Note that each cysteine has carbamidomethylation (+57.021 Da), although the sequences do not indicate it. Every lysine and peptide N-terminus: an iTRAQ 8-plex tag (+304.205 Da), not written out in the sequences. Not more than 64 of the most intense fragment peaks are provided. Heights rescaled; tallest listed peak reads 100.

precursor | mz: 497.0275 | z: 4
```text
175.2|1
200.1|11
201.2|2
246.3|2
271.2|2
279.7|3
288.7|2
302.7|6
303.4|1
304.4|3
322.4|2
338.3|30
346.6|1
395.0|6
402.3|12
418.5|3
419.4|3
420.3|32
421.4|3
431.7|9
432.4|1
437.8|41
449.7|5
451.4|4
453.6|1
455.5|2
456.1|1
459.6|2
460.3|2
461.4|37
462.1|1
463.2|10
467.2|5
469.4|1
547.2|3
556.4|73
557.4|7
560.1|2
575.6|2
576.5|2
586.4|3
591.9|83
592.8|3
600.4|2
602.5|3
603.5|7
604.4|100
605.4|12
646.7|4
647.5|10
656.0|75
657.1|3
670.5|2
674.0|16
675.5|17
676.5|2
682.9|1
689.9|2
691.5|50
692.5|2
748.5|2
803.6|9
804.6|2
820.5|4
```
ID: DAIAQAEM(ox)DLKR
Posterior probability: 99%
Runners-up: none close
PTMs: oxidation on M8; Formula: C70[13C]14H145N23[15N]2O27S; Calculated monoisotopic mass: 1984.0873 Da; Bond coverage: 7 of 11; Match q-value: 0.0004; Source protein: Calcium uniporter protein (Mcu, A6K3V1); Position in protein: 321-332; Observed mass: 1984.081 Da; Stretches of unproven order: A2-I3, E7-M8, D9-L10, K11-R12
Interpreted peaks:
```text
175.2|1 [?]
200.1|11 [?]
201.2|2 [?]
246.3|2 [?]
271.2|2 [?]
279.7|3 [?]
288.7|2 [?]
302.7|6 [?]
303.4|1 [?]
304.4|3 [y2++]
322.4|2 [?]
338.3|30 [b4++]
346.6|1 [?]
395.0|6 [?]
402.3|12 [b5++]
418.5|3 [y4++]
419.4|3 [?]
420.3|32 [b1]
421.4|3 [b1 M+1]
431.7|9 [?]
432.4|1 [?]
437.8|41 [b6++ or y8+++]
449.7|5 [?]
451.4|4 [?]
453.6|1 [?]
455.5|2 [?]
456.1|1 [?]
459.6|2 [?]
460.3|2 [?]
461.4|37 [y9+++]
462.1|1 [?]
463.2|10 [a2]
467.2|5 [?]
469.4|1 [?]
547.2|3 [?]
556.4|73 [y6++]
557.4|7 [?]
560.1|2 [?]
575.6|2 [?]
576.5|2 [?]
586.4|3 [b3-H2O]
591.9|83 [y7++]
592.8|3 [?]
600.4|2 [?]
602.5|3 [?]
603.5|7 [?]
604.4|100 [b3]
605.4|12 [b3 M+1]
646.7|4 [?]
647.5|10 [?]
656.0|75 [y8++]
657.1|3 [?]
670.5|2 [?]
674.0|16 [?]
675.5|17 [b4]
676.5|2 [b4 M+1]
682.9|1 [?]
689.9|2 [?]
691.5|50 [y9++]
692.5|2 [?]
748.5|2 [?]
803.6|9 [b5]
804.6|2 [b5 M+1]
820.5|4 [?]
```

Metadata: Organism: Rattus rattus. The sample: material: INS-1E insulinoma cells; strain: INS-1E. Proteins were cut into peptides with trypsin. Instrument used: LTQ Orbitrap Velos. Fragmentation used: CID. Fragments were measured at unit resolution, so match them within 0.5 m/z.